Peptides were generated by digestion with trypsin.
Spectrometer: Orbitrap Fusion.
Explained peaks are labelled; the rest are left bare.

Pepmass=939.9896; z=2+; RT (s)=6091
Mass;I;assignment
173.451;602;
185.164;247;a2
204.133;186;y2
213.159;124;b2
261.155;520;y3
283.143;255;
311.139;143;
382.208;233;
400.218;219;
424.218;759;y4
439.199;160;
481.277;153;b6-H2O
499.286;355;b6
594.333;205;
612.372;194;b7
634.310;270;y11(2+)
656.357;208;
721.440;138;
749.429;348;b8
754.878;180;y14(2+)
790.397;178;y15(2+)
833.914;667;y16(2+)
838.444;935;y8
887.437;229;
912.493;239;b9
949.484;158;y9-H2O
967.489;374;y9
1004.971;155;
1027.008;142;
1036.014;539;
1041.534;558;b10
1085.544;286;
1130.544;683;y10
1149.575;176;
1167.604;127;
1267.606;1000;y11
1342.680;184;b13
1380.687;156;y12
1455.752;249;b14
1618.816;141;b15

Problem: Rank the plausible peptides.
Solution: LVSAGAIHYEPFGIYGGK - confident